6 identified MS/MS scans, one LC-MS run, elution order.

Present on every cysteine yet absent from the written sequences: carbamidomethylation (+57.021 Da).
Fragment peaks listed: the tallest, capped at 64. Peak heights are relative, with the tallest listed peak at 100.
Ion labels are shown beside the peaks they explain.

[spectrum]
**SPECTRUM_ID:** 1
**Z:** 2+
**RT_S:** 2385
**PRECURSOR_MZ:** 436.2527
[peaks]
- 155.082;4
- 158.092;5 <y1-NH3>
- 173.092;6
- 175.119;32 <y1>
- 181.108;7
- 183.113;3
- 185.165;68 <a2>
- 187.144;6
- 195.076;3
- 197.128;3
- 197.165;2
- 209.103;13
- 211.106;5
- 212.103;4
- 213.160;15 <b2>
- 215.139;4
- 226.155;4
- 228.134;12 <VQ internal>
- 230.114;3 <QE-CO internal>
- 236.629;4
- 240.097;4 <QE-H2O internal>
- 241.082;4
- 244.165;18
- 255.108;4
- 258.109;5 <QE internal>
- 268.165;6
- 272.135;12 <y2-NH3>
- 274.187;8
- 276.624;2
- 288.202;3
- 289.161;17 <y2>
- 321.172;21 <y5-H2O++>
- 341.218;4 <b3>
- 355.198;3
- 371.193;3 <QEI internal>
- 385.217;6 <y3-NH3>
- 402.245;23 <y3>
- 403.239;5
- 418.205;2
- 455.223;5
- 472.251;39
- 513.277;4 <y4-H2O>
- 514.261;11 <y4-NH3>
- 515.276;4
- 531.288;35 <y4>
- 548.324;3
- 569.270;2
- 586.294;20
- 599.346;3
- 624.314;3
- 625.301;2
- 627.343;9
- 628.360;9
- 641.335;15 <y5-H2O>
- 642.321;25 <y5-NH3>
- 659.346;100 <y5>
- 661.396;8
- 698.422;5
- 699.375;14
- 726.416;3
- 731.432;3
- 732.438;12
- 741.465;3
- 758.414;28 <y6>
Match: IVQEINR
Confidence: confident, 99%
Elemental formula: C37H66N12O12 | Neutral mass: 870.491 Da

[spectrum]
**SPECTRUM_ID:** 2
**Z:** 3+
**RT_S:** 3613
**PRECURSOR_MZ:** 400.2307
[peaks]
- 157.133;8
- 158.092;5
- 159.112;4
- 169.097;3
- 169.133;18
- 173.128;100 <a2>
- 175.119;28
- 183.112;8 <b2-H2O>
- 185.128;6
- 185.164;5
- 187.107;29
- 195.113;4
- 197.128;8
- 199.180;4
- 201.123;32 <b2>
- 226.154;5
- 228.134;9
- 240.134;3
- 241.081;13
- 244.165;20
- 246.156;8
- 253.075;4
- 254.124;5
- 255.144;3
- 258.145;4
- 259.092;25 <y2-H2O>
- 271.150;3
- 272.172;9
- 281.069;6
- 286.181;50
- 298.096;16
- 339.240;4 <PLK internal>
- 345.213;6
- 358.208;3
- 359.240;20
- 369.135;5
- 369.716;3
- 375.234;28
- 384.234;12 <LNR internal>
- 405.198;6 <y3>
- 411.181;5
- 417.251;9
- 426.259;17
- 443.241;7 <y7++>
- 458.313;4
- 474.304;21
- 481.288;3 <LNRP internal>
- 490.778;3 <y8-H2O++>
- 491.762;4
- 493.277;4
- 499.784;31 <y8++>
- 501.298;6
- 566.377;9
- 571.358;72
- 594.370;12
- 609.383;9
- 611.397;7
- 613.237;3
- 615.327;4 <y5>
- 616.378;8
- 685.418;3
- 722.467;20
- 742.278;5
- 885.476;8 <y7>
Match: SLLNRPLKEE
Confidence: fairly confident, 90%
Elemental formula: C52H91N15O17 | Neutral mass: 1197.670 Da

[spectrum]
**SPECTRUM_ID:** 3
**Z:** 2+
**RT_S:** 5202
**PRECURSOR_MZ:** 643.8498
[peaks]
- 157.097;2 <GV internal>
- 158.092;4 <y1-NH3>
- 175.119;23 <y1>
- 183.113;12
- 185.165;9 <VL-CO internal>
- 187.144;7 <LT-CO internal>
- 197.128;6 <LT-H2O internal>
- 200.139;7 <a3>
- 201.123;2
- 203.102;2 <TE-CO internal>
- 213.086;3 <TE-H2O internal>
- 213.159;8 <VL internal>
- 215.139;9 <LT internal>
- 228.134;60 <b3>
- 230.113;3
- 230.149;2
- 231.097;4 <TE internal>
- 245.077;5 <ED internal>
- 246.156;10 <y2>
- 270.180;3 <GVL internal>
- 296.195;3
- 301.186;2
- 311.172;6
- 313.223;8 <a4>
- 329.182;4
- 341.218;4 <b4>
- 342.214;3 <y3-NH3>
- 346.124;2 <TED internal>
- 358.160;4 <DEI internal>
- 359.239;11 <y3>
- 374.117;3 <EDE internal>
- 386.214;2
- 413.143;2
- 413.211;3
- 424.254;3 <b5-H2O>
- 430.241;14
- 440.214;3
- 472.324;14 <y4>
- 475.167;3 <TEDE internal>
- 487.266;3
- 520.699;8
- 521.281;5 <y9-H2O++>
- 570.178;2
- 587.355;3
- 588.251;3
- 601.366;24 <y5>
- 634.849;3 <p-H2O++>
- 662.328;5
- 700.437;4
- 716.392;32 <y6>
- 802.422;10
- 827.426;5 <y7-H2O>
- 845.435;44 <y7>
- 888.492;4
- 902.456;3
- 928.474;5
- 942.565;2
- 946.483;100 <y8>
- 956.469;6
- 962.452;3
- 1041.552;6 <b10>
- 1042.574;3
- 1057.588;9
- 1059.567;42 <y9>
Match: AGVLTEDEILAR
Confidence: confident, 99%
Elemental formula: C55H95N15O20 | Neutral mass: 1285.685 Da

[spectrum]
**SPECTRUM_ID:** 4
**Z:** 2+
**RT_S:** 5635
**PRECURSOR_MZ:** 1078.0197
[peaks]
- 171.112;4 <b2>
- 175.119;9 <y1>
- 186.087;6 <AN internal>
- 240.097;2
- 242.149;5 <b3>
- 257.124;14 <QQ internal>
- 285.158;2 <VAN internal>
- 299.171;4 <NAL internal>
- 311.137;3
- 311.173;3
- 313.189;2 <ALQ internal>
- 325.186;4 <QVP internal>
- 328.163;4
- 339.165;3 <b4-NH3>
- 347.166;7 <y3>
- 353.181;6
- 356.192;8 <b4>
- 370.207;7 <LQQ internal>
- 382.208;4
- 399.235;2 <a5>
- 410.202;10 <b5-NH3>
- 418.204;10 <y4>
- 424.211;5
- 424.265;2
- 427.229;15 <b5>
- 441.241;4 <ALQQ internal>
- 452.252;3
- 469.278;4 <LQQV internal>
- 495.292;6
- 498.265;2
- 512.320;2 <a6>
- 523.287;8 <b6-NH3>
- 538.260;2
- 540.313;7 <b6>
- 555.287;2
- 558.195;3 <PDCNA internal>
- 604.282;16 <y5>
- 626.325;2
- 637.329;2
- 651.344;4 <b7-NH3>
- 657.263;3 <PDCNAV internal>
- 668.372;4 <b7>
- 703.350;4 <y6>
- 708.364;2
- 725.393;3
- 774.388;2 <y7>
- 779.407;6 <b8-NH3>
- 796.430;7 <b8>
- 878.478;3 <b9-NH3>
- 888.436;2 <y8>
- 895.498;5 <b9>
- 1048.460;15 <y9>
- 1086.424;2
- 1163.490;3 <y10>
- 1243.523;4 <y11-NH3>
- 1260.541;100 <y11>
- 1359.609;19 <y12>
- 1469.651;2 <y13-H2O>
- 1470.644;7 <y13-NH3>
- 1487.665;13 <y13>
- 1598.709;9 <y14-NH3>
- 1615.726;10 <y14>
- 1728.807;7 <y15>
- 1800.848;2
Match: AVANALQQVPDCNAVWAGDR
Confidence: confident, 99%
Elemental formula: C91H143N29O30S | Neutral mass: 2154.025 Da

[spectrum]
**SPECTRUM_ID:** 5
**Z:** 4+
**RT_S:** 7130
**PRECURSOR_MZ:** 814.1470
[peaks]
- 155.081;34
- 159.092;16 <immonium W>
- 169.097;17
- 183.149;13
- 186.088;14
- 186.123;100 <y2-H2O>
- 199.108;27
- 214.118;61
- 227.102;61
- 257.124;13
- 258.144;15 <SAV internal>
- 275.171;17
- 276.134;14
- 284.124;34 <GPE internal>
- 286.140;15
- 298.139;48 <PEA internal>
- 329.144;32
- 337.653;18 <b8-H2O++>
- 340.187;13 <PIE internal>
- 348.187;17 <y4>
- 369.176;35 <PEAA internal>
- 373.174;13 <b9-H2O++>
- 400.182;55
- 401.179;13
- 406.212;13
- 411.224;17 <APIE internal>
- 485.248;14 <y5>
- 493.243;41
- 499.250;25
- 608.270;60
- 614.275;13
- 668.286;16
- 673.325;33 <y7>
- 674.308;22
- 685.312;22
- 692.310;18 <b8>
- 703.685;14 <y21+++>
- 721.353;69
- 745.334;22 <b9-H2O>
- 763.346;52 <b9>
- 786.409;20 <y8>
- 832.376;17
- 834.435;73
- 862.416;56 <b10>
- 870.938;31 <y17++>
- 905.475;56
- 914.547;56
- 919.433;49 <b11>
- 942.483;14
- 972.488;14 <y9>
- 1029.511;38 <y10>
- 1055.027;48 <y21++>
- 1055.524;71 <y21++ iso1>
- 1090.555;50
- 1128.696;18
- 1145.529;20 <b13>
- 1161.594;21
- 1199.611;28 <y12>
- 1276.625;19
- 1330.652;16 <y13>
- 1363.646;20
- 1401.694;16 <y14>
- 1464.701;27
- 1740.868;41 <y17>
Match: AHGNGPASAVGPEPEAAPIEAMGLGWLSTHGSGK
Confidence: fairly confident, 90%
Elemental formula: C141H217N41O46S | Neutral mass: 3252.559 Da

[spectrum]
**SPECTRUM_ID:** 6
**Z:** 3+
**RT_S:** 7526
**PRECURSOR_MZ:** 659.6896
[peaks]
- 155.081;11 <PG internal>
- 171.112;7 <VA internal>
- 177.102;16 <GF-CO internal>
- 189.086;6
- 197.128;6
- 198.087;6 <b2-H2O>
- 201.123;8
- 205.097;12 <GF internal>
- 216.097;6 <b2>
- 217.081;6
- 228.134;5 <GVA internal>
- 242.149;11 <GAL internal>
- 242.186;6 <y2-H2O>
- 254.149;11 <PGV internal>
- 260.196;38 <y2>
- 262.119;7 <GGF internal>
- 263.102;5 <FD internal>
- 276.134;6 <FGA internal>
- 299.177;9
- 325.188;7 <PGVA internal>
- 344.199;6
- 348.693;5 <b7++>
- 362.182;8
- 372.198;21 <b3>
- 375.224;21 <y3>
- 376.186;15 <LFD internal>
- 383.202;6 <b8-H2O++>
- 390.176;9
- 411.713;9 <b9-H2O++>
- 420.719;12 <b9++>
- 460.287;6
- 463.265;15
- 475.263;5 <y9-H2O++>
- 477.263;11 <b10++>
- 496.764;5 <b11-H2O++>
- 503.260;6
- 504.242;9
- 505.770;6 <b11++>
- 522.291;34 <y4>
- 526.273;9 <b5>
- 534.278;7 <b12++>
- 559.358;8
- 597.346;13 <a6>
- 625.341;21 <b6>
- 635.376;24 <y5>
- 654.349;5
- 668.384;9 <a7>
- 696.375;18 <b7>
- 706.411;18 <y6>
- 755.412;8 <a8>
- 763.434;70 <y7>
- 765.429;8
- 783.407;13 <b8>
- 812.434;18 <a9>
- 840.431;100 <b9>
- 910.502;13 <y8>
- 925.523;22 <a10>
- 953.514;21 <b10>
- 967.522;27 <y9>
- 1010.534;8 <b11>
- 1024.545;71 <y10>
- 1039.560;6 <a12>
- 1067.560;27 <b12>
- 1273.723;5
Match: TNRPGVASGLGGFGALFDLK
Confidence: confident, 99%
Elemental formula: C89H141N25O26 | Neutral mass: 1976.047 Da

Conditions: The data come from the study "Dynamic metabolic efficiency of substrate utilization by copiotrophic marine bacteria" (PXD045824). The study covers Alteromonas macleodii and Ruegeria pomeroyi DSS-3. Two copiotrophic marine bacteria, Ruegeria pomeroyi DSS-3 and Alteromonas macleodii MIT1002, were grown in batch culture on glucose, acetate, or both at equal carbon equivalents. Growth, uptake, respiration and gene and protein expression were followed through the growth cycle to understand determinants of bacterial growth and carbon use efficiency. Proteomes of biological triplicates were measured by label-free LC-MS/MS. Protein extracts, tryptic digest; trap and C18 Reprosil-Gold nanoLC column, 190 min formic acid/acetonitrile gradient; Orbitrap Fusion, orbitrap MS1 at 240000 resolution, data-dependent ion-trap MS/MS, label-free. Sample conditions: strain: DSS-3; material: cells; medium: acetate. Proteins were digested with trypsin. The spectra were recorded on Orbitrap Fusion.